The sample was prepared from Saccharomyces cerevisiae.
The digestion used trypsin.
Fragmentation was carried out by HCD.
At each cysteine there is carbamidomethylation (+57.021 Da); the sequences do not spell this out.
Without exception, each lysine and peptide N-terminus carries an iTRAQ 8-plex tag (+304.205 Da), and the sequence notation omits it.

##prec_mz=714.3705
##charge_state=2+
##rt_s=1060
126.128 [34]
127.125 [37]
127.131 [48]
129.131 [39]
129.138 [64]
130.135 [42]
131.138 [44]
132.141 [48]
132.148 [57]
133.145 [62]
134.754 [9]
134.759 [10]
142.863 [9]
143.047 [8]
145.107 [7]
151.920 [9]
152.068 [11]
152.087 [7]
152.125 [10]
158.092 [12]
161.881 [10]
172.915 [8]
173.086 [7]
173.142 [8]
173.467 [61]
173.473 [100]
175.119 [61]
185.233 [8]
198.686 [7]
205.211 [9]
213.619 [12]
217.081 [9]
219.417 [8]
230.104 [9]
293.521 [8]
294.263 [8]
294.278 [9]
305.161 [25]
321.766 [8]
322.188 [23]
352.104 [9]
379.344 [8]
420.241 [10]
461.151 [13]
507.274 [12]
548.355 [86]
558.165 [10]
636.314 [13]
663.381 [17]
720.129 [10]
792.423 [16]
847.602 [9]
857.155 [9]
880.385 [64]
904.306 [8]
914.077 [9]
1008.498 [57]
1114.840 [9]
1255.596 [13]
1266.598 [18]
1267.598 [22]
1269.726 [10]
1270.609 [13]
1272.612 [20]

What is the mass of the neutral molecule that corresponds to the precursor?
Computed: 1426.726 Da. Method: (m/z − 1.00728) × 2.

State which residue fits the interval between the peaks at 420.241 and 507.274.
The match is serine (S): gap 87.033, residue mass 87.032.

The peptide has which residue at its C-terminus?
That is arginine (R).

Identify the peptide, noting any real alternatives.
DSEEDILFR - near certain, 99%

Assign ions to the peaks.
175.12 y1, 322.19 y2, 548.36 y4, 663.38 y5, 792.42 y6, 1008.50 y8, 420.24 b1, 507.27 b2, 636.31 b3, 880.39 b5, 158.09 y1-17, 305.16 y2-17, 461.15 int SEED

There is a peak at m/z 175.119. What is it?
Assignment for m/z 175.119: y1, i.e. the last residue (R), charge 1+.

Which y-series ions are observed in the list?
y1, y2, y4, y5, y6 and y8.

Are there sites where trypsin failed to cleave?
The peptide contains none.